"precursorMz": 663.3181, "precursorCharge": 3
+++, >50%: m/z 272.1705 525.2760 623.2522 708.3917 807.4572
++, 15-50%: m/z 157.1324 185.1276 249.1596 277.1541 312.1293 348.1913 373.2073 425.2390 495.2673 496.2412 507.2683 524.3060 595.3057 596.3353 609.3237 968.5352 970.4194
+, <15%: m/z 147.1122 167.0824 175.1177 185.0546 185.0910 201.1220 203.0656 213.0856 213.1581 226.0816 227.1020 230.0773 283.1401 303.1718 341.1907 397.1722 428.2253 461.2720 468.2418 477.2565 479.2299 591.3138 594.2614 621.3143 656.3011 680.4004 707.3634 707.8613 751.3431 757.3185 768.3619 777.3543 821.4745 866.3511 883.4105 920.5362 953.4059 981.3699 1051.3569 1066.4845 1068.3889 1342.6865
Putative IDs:
1. VPSPDVIVLSDNEPSS(ph)PR (highly likely, 95%)
Formula: C82H135N22O33P | Error: +1.3 ppm | Bonds covered: 10 of 17 | Neutral mass: 1986.932 Da | Order not fixed by the main ion series: V1-D5, N12-E13, P14-S16
Ion assignments: 167.0824 -> internal PS-H2O, 175.1177 -> y1, 185.0546 -> internal SD-H2O, 185.0910 -> internal PS, 201.1220 -> internal LS, 203.0656 -> internal SD, 213.0856 -> internal PD, 213.1581 -> internal VI, 227.1020 -> internal EP, 230.0773 -> internal DN, 272.1705 -> y2, 312.1293 -> y5^2, 341.1907 -> y3-H3PO4, 397.1722 -> internal PSPD, 425.2390 -> internal PDVI, 428.2253 -> y4-H3PO4, 468.2418 -> a5, 496.2412 -> b5, 524.3060 -> internal PDVIV, 525.2760 -> y5-H3PO4, 595.3057 -> b6, 609.3237 -> internal PSPDVI, 623.2522 -> y5, 680.4004 -> a7, 708.3917 -> b7, 768.3619 -> y7-H3PO4, 807.4572 -> b8, 866.3511 -> y7, 920.5362 -> b9, 970.4194 -> y9-H3PO4, 981.3699 -> y8, 1051.3569 -> y9-NH3, 1068.3889 -> y9

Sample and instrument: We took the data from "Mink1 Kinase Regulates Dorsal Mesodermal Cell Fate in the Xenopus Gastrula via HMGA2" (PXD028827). The sample comes from Xenopus tropicalis. Experimental condition: material: whole embryo lysate, soluble fraction; genotype: mink1 crispant; treatment: Cas9 with mink1 sgRNA injection; time: stage 10. Mass spectrometer used: LTQ Orbitrap Elite.